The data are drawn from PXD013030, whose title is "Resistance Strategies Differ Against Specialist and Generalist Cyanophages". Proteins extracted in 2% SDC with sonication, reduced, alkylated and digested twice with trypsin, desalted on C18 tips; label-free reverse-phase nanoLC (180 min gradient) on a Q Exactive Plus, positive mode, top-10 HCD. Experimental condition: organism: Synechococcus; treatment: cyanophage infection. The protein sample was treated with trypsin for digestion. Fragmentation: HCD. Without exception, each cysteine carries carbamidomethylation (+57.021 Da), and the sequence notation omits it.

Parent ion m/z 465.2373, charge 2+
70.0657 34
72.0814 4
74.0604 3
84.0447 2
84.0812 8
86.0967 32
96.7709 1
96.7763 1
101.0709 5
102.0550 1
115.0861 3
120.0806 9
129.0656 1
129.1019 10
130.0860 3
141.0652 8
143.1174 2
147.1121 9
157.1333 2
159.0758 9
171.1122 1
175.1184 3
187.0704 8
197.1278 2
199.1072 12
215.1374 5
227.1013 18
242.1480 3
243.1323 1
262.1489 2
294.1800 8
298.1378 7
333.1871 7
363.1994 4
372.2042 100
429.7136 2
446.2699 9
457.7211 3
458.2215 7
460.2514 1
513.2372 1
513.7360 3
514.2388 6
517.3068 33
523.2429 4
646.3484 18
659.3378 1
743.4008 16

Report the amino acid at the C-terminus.
That is arginine (R).

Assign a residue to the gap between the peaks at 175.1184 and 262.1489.
That is a gap of 87.0305, so it matches serine (S) (residue mass 87.0320).

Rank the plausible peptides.
ADPEALASR
Confidence in the match: high, 99%
Next best: none found

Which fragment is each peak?
372.2042,y7++
70.0657,immonium P
517.3068,y5+
86.0967,immonium L/I
646.3484,y6+
227.1013,internal PE
743.4008,y7+
199.1072,internal PE-CO
446.2699,y4+
159.0758,a2+
187.0704,b2+
333.1871,y3+
298.1378,internal PEA
363.1994,y7-H2O++
175.1184,y1+
262.1489,y2+
84.0447,immonium E-H2O
429.7136,y8++
102.0550,immonium E

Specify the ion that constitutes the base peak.
At m/z 372.2042 the ion is y7++, which denotes the last 7 residues (PEALASR), charge 2+.

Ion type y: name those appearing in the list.
y1, y2, y3, y4, y5, y6, y7 and y8.